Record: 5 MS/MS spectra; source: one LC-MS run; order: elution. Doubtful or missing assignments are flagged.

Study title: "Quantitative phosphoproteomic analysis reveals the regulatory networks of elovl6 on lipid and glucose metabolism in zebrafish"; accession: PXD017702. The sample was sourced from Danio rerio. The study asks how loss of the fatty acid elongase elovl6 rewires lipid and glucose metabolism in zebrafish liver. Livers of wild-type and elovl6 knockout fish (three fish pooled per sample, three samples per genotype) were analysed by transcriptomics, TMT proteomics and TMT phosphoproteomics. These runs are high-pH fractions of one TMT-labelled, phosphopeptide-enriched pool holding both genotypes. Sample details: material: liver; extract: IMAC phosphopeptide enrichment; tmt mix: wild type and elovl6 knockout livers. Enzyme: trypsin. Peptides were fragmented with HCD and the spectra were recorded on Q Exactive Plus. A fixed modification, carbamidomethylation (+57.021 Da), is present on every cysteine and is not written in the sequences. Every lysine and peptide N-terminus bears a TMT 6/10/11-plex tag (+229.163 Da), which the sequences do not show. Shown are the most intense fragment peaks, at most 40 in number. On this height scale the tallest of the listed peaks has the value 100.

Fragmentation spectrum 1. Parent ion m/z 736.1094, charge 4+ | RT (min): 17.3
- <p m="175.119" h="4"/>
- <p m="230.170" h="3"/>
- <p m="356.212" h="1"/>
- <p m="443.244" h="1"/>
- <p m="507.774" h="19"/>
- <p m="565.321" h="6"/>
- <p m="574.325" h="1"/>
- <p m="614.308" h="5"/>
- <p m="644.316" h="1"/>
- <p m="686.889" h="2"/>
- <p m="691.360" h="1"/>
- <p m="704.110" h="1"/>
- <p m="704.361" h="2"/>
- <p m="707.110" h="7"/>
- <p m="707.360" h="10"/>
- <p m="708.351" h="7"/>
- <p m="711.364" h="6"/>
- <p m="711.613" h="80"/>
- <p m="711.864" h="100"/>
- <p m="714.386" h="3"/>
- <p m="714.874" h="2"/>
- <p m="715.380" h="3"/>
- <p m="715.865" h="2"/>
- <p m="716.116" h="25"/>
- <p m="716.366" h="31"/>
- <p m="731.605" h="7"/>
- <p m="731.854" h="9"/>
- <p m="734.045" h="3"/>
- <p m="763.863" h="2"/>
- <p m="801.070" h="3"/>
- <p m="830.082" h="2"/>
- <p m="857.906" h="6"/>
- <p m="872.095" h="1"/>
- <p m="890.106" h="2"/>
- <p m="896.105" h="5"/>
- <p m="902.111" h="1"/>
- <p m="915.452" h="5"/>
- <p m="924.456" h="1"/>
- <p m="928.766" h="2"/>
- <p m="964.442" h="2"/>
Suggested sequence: GS[Phospho]SGGSGAKPSDSAQDSGRPNTLNR - possible, 55%; or GSS[Phospho]GGSGAKPSDSAQDSGRPNTLNR - unlikely, 20%; or GSSGGS[Phospho]GAKPSDSAQDSGRPNTLNR - unlikely, 15%
The site of the modification is ambiguous.
Taxon: Danio rerio
Fragment annotation, taking the likeliest candidate:
- <p m="175.119" h="4"/> = y1
- <p m="230.170" h="3"/> = whole tag
- <p m="356.212" h="1"/> = b2-H3PO4
- <p m="443.244" h="1"/> = b3-H3PO4
- <p m="507.774" h="19"/> = y9++
- <p m="565.321" h="6"/> = b9-H3PO4++
- <p m="574.325" h="1"/> = none
- <p m="614.308" h="5"/> = b9++
- <p m="644.316" h="1"/> = b6-H3PO4
- <p m="686.889" h="2"/> = none
- <p m="691.360" h="1"/> = y17+++
- <p m="704.110" h="1"/> = none
- <p m="704.361" h="2"/> = none
- <p m="707.110" h="7"/> = none
- <p m="707.360" h="10"/> = none
- <p m="708.351" h="7"/> = y13++
- <p m="711.364" h="6"/> = none
- <p m="711.613" h="80"/> = prec-H3PO4++++
- <p m="711.864" h="100"/> = prec-H3PO4++++ 13C
- <p m="714.386" h="3"/> = y6
- <p m="714.874" h="2"/> = b12-H3PO4++
- <p m="715.380" h="3"/> = b12-H3PO4++ 13C
- <p m="715.865" h="2"/> = none
- <p m="716.116" h="25"/> = none
- <p m="716.366" h="31"/> = none
- <p m="731.605" h="7"/> = prec-H2O++++
- <p m="731.854" h="9"/> = prec-NH3++++
- <p m="734.045" h="3"/> = y19+++
- <p m="763.863" h="2"/> = b12++
- <p m="801.070" h="3"/> = y22+++
- <p m="830.082" h="2"/> = y23+++
- <p m="857.906" h="6"/> = y16++
- <p m="872.095" h="1"/> = none
- <p m="890.106" h="2"/> = none
- <p m="896.105" h="5"/> = none
- <p m="902.111" h="1"/> = none
- <p m="915.452" h="5"/> = b16-H3PO4++
- <p m="924.456" h="1"/> = none
- <p m="928.766" h="2"/> = none
- <p m="964.442" h="2"/> = b16++

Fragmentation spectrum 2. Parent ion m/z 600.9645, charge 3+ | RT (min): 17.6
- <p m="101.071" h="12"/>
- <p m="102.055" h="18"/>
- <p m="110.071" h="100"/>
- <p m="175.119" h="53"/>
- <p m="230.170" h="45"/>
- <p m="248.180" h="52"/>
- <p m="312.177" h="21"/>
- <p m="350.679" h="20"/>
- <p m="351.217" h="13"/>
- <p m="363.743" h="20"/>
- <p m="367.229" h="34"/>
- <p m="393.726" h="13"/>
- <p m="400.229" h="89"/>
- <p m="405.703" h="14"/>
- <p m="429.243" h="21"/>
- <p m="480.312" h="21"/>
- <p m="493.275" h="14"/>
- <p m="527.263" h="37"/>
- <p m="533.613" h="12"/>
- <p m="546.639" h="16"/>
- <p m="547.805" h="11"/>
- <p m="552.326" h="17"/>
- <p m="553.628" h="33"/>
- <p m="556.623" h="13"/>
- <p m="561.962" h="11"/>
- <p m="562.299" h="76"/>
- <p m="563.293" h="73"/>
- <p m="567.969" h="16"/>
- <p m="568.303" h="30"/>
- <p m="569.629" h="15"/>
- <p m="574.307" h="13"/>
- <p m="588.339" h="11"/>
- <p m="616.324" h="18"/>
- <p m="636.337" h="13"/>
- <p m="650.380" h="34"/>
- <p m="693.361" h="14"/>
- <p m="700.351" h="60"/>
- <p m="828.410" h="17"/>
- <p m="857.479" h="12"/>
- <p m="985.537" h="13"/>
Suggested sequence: HLTS[Phospho]PGAQHYPQR - likely, 75%; or HLT[Phospho]SPGAQHYPQR - unlikely, 25%
The site of the modification is ambiguous.
Taxon: Danio rerio
Fragment annotation, taking the likeliest candidate:
- <p m="101.071" h="12"/> = immonium Q
- <p m="102.055" h="18"/> = none
- <p m="110.071" h="100"/> = immonium H
- <p m="175.119" h="53"/> = y1
- <p m="230.170" h="45"/> = whole tag
- <p m="248.180" h="52"/> = none
- <p m="312.177" h="21"/> = none
- <p m="350.679" h="20"/> = y5++
- <p m="351.217" h="13"/> = none
- <p m="363.743" h="20"/> = none
- <p m="367.229" h="34"/> = b1
- <p m="393.726" h="13"/> = none
- <p m="400.229" h="89"/> = y3
- <p m="405.703" h="14"/> = none
- <p m="429.243" h="21"/> = none
- <p m="480.312" h="21"/> = b2
- <p m="493.275" h="14"/> = none
- <p m="527.263" h="37"/> = y9++
- <p m="533.613" h="12"/> = none
- <p m="546.639" h="16"/> = none
- <p m="547.805" h="11"/> = none
- <p m="552.326" h="17"/> = none
- <p m="553.628" h="33"/> = none
- <p m="556.623" h="13"/> = none
- <p m="561.962" h="11"/> = none
- <p m="562.299" h="76"/> = none
- <p m="563.293" h="73"/> = y4
- <p m="567.969" h="16"/> = none
- <p m="568.303" h="30"/> = prec-H3PO4+++
- <p m="569.629" h="15"/> = none
- <p m="574.307" h="13"/> = none
- <p m="588.339" h="11"/> = none
- <p m="616.324" h="18"/> = none
- <p m="636.337" h="13"/> = none
- <p m="650.380" h="34"/> = b4-H3PO4
- <p m="693.361" h="14"/> = none
- <p m="700.351" h="60"/> = y5
- <p m="828.410" h="17"/> = y6
- <p m="857.479" h="12"/> = none
- <p m="985.537" h="13"/> = none

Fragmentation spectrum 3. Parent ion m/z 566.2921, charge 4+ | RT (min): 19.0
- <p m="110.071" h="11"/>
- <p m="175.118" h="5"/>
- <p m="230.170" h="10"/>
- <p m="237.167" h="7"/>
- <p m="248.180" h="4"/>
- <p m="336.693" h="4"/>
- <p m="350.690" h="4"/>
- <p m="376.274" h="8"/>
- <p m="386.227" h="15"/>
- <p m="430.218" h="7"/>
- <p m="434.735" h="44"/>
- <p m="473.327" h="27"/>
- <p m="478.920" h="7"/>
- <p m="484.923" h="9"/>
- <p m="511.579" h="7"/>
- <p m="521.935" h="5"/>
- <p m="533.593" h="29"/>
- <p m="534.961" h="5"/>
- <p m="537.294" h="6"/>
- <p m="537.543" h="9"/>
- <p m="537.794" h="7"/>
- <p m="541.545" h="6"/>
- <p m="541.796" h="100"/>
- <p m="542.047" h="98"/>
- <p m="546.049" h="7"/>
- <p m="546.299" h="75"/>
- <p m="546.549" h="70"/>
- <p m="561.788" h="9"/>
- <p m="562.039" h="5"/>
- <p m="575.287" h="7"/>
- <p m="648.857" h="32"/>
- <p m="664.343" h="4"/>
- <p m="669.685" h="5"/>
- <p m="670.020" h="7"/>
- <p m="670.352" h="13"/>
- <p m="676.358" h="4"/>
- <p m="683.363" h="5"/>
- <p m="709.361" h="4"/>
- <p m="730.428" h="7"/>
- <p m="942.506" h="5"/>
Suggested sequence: RPGCVS[Phospho]PTRPDEQPK - confident, 99%
Modifications: phosphorylation on S6; Calculated monoisotopic mass: 2261.1393 Da; Precursor error: -0.0 ppm; Bond coverage: 6 of 14; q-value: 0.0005; Taxon: Danio rerio
Fragment annotation:
- <p m="110.071" h="11"/> = none
- <p m="175.118" h="5"/> = none
- <p m="230.170" h="10"/> = whole tag
- <p m="237.167" h="7"/> = y2++
- <p m="248.180" h="4"/> = none
- <p m="336.693" h="4"/> = none
- <p m="350.690" h="4"/> = b4++
- <p m="376.274" h="8"/> = y1
- <p m="386.227" h="15"/> = none
- <p m="430.218" h="7"/> = none
- <p m="434.735" h="44"/> = b6-H3PO4++
- <p m="473.327" h="27"/> = y2
- <p m="478.920" h="7"/> = none
- <p m="484.923" h="9"/> = none
- <p m="511.579" h="7"/> = b11+++
- <p m="521.935" h="5"/> = none
- <p m="533.593" h="29"/> = none
- <p m="534.961" h="5"/> = none
- <p m="537.294" h="6"/> = none
- <p m="537.543" h="9"/> = none
- <p m="537.794" h="7"/> = none
- <p m="541.545" h="6"/> = none
- <p m="541.796" h="100"/> = prec-H3PO4++++
- <p m="542.047" h="98"/> = prec-H3PO4++++ 13C
- <p m="546.049" h="7"/> = none
- <p m="546.299" h="75"/> = none
- <p m="546.549" h="70"/> = none
- <p m="561.788" h="9"/> = prec-H2O++++
- <p m="562.039" h="5"/> = prec-NH3++++
- <p m="575.287" h="7"/> = none
- <p m="648.857" h="32"/> = y9++
- <p m="664.343" h="4"/> = none
- <p m="669.685" h="5"/> = none
- <p m="670.020" h="7"/> = none
- <p m="670.352" h="13"/> = none
- <p m="676.358" h="4"/> = none
- <p m="683.363" h="5"/> = none
- <p m="709.361" h="4"/> = none
- <p m="730.428" h="7"/> = y4
- <p m="942.506" h="5"/> = y6

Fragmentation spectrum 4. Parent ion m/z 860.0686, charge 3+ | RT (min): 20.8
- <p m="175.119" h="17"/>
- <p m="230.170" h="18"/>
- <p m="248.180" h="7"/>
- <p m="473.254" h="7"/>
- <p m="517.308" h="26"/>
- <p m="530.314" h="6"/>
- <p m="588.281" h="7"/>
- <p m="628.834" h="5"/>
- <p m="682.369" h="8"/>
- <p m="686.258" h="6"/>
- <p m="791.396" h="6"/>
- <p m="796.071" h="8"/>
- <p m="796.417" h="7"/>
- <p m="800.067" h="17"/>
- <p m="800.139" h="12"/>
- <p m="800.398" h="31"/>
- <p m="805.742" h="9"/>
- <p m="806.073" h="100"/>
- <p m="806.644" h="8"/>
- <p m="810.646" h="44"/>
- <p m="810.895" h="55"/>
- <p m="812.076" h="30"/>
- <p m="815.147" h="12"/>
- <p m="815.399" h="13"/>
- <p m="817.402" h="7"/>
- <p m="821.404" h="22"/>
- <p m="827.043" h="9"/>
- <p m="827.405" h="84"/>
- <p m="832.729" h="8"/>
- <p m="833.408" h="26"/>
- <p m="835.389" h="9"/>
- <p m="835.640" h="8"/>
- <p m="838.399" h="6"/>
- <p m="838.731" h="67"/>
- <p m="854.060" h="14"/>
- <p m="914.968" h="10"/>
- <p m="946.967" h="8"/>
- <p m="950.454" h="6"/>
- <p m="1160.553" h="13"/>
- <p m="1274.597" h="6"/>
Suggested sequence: S[Phospho]SSDNM[Oxidation]KNPTSNEDLTQR - possible, 40%; or SS[Phospho]SDNM[Oxidation]KNPTSNEDLTQR - unlikely, 30%; or SSS[Phospho]DNM[Oxidation]KNPTSNEDLTQR - unlikely, 15%
The site of the modification is ambiguous.
Taxon: Danio rerio
Fragment annotation, taking the likeliest candidate:
- <p m="175.119" h="17"/> = y1
- <p m="230.170" h="18"/> = whole tag
- <p m="248.180" h="7"/> = none
- <p m="473.254" h="7"/> = b3-H3PO4
- <p m="517.308" h="26"/> = y4
- <p m="530.314" h="6"/> = none
- <p m="588.281" h="7"/> = b4-H3PO4
- <p m="628.834" h="5"/> = none
- <p m="682.369" h="8"/> = none
- <p m="686.258" h="6"/> = b4
- <p m="791.396" h="6"/> = none
- <p m="796.071" h="8"/> = none
- <p m="796.417" h="7"/> = none
- <p m="800.067" h="17"/> = none
- <p m="800.139" h="12"/> = none
- <p m="800.398" h="31"/> = none
- <p m="805.742" h="9"/> = none
- <p m="806.073" h="100"/> = none
- <p m="806.644" h="8"/> = none
- <p m="810.646" h="44"/> = none
- <p m="810.895" h="55"/> = none
- <p m="812.076" h="30"/> = none
- <p m="815.147" h="12"/> = none
- <p m="815.399" h="13"/> = none
- <p m="817.402" h="7"/> = none
- <p m="821.404" h="22"/> = none
- <p m="827.043" h="9"/> = none
- <p m="827.405" h="84"/> = prec-H3PO4+++
- <p m="832.729" h="8"/> = none
- <p m="833.408" h="26"/> = none
- <p m="835.389" h="9"/> = none
- <p m="835.640" h="8"/> = none
- <p m="838.399" h="6"/> = none
- <p m="838.731" h="67"/> = prec-CH4SO+++
- <p m="854.060" h="14"/> = prec-H2O+++
- <p m="914.968" h="10"/> = y14-CH4SO++
- <p m="946.967" h="8"/> = y14++
- <p m="950.454" h="6"/> = none
- <p m="1160.553" h="13"/> = y10
- <p m="1274.597" h="6"/> = y11

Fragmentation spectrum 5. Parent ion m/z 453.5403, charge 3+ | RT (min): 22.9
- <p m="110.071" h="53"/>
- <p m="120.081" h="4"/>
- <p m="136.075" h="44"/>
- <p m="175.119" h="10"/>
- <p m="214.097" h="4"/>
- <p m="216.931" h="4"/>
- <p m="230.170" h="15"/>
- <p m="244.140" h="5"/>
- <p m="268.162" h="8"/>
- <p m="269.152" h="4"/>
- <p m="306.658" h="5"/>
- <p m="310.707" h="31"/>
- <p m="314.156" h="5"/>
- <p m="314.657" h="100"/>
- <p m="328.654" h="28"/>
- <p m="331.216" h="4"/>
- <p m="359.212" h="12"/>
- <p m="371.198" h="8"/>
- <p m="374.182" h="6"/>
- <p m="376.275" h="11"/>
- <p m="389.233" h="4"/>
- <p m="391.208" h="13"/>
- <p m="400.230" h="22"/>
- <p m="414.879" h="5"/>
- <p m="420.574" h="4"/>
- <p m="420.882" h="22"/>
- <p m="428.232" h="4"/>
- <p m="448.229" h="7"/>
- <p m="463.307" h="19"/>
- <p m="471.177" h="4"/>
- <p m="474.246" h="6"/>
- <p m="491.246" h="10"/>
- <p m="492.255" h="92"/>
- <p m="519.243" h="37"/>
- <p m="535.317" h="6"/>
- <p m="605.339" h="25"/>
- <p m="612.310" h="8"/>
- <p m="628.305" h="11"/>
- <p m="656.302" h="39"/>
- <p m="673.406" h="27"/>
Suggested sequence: ECHITFS[Phospho]R - likely, 80%
Fragment annotation:
- <p m="110.071" h="53"/> = immonium H
- <p m="120.081" h="4"/> = immonium F
- <p m="136.075" h="44"/> = none
- <p m="175.119" h="10"/> = y1
- <p m="214.097" h="4"/> = none
- <p m="216.931" h="4"/> = none
- <p m="230.170" h="15"/> = whole tag
- <p m="244.140" h="5"/> = y2-H3PO4
- <p m="268.162" h="8"/> = none
- <p m="269.152" h="4"/> = none
- <p m="306.658" h="5"/> = none
- <p m="310.707" h="31"/> = none
- <p m="314.156" h="5"/> = none
- <p m="314.657" h="100"/> = none
- <p m="328.654" h="28"/> = b3++
- <p m="331.216" h="4"/> = a1
- <p m="359.212" h="12"/> = b1
- <p m="371.198" h="8"/> = none
- <p m="374.182" h="6"/> = none
- <p m="376.275" h="11"/> = none
- <p m="389.233" h="4"/> = none
- <p m="391.208" h="13"/> = y3-H3PO4
- <p m="400.230" h="22"/> = none
- <p m="414.879" h="5"/> = none
- <p m="420.574" h="4"/> = none
- <p m="420.882" h="22"/> = prec-H3PO4+++
- <p m="428.232" h="4"/> = none
- <p m="448.229" h="7"/> = none
- <p m="463.307" h="19"/> = none
- <p m="471.177" h="4"/> = y3-H2O
- <p m="474.246" h="6"/> = none
- <p m="491.246" h="10"/> = a2
- <p m="492.255" h="92"/> = y4-H3PO4
- <p m="519.243" h="37"/> = b2
- <p m="535.317" h="6"/> = none
- <p m="605.339" h="25"/> = y5-H3PO4
- <p m="612.310" h="8"/> = none
- <p m="628.305" h="11"/> = a3
- <p m="656.302" h="39"/> = b3
- <p m="673.406" h="27"/> = none